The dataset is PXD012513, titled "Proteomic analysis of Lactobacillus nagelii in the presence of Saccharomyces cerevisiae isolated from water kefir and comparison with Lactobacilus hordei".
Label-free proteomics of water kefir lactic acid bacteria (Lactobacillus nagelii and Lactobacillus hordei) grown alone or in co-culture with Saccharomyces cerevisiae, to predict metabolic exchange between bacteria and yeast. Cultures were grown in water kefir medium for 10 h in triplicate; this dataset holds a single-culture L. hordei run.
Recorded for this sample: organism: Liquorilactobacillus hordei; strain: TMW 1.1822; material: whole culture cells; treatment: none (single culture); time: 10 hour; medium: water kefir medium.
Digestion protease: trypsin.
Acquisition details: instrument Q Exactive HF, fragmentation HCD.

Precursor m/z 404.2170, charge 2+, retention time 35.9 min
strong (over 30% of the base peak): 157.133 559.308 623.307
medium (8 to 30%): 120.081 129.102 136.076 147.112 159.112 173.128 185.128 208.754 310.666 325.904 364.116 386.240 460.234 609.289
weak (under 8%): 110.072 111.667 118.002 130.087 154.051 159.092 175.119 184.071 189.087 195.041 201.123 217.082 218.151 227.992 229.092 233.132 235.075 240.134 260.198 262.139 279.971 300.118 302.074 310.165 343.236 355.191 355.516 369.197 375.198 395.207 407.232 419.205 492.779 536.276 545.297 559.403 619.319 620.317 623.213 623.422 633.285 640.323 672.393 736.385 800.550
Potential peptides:
1. ALSEM[Oxidation]LK (near certain)
Monoisotopic mass: 806.4208 Da | Mass error: -1.7 ppm | Protein: dTDP-4-dehydrorhamnose reductase (BSQ49_04025, A0A3Q8C941) | Location: 270-276 | Observed mass: 806.419 Da
Fragment assignments:
* 147.112 = y1
* 260.198 = y2
* 407.232 = y3
* 536.276 = y4
* 623.307 = y5
* 736.385 = y6
* 185.128 = b2
* 129.102 = y1-H2O
* 130.087 = y1-NH3
* 343.236 = y3-CH4SO
* 559.308 = y5-CH4SO
* 672.393 = y6-CH4SO
* 157.133 = a2
* 395.207 = prec-H2O(2+)
* 173.128 = LS-CO internal
* 189.087 = SE-CO internal
* 201.123 = LS internal
* 217.082 = SE internal
* 364.116 = SEM[Oxidation] internal